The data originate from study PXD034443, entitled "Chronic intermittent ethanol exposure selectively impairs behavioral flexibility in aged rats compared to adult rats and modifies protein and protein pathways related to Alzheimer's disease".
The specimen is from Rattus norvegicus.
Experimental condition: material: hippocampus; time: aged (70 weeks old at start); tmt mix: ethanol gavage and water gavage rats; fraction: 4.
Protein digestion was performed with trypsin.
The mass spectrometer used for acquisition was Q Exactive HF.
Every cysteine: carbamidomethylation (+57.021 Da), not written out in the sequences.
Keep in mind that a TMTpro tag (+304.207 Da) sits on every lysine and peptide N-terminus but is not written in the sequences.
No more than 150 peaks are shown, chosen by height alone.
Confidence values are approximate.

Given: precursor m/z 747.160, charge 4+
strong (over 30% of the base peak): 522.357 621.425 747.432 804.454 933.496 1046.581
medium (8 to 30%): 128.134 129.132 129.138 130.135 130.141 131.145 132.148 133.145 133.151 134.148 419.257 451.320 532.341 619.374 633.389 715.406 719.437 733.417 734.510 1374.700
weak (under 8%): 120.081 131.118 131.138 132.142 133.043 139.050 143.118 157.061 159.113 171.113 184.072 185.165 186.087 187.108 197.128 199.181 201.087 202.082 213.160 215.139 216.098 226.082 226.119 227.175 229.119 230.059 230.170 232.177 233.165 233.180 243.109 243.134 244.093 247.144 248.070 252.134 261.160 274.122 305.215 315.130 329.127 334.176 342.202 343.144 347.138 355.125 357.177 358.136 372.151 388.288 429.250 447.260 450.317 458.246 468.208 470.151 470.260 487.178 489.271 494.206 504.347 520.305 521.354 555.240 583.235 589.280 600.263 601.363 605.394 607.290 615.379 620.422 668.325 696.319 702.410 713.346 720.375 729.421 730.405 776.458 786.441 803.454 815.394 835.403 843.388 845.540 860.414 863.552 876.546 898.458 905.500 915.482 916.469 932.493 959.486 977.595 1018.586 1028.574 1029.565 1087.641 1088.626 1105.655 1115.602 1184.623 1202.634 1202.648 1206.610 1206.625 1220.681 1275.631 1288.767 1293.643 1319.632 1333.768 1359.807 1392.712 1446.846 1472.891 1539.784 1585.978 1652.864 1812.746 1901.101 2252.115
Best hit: NLSNAEICSVFLLDQNELVAK
Probability: 99%
Mods: only the fixed ones; Chemical formula: C119[13C]14H219N29[15N]4O41S; Intensity explained: 73%; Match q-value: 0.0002; Observed mass: 2984.611 Da; Stretches of unproven order: none
Annotation:
  451.320 y1 +K
  522.357 y2 +A
  621.425 y3 +V
  734.510 y4 +L
  863.552 y5 +E
  977.595 y6 +N
  1105.655 y7 +Q
  1220.681 y8 +D
  1333.768 y9 +L
  1446.846 y10 +L
  419.257 b1 +N
  532.341 b2 +L
  619.374 b3 +S
  733.417 b4 +N
  804.454 b5 +A
  933.496 b6 +E
  1046.581 b7 +I
  1206.610 b8 +C
  1293.643 b9 +S
  1392.712 b10 +V
  1539.784 b11 +F
  1652.864 b12 +L
  2252.115 b17
  845.540 y5-18
  1087.641 y7-18
  1088.626 y7-17
  601.363 b3-18
  715.406 b4-18
  786.441 b5-18
  915.482 b6-18
  916.469 b6-17
  1028.574 b7-18
  1275.631 b9-18
  1374.700 b10-18
  504.347 a2
  776.458 a5
  905.500 a6
  1018.586 a7
  143.118 internal VA-28
  159.113 internal SV-28
  171.113 internal VA
  184.072 internal SN-18
  185.165 internal LV-28
  186.087 internal NA
  187.108 internal SV
  199.181 internal LL-28
  201.087 internal AE
  202.082 internal SN
  213.160 internal LV
  215.139 internal EI-28
  216.098 internal DQ-28
  227.175 internal LL
  229.119 internal LD
  230.059 internal CS-18
  233.165 internal FL-28
  243.109 internal QN
  243.134 internal EI
  244.093 internal DQ
  247.144 internal VF
  248.070 internal CS
  261.160 internal FL
  274.122 internal IC
  315.130 internal NAE
  329.127 internal CSV-18
  334.176 internal SVF
  342.202 internal LLD
  347.138 internal CSV
  357.177 internal LDQ
  358.136 internal DQN
  372.151 internal QNE
  447.260 internal SVFL
  470.260 internal LLDQ
  487.178 internal DQNE
  489.271 internal FLLD
  494.206 internal CSVF
  120.081 imm F
  133.043 imm C(cam)
  305.215 intact tag
  128.134 reporter
  129.132 reporter
  129.138 reporter
  130.135 reporter
  130.141 reporter
  131.138 reporter
  131.145 reporter
  132.142 reporter
  132.148 reporter
  133.145 reporter
  133.151 reporter
  134.148 reporter